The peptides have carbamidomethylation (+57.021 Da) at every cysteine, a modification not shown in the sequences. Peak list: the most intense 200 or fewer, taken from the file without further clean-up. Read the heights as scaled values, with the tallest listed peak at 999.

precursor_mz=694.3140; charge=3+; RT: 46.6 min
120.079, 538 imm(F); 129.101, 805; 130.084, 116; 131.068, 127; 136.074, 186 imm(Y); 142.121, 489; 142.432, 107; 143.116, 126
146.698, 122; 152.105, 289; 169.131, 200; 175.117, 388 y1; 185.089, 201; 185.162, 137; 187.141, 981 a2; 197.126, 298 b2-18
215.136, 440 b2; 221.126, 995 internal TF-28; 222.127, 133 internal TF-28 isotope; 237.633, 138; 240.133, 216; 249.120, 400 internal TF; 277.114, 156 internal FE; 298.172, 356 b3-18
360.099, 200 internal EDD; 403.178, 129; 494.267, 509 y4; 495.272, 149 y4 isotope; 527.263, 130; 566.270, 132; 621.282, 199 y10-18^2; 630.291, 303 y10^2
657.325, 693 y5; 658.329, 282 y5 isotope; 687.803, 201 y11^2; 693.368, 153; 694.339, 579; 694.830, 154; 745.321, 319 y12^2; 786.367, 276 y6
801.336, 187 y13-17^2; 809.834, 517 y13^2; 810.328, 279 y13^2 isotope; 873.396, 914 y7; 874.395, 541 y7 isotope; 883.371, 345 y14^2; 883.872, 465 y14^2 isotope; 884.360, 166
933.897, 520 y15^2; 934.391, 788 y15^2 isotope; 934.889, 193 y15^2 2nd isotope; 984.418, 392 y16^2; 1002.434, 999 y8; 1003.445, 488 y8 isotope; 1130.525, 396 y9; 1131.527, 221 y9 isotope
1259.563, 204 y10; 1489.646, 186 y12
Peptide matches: {"LTTFEDDEKESEYGYVR": "99%"}
Bond coverage: 14 of 16; Protein's organism: Arabidopsis thaliana; Order not shown by the fragments: G14-V16

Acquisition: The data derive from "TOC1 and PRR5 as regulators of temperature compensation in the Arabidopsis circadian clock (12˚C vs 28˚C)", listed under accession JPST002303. Sample source (organism): Arabidopsis thaliana. The protease used was trypsin. Measured on Orbitrap Exploris 480 (HCD).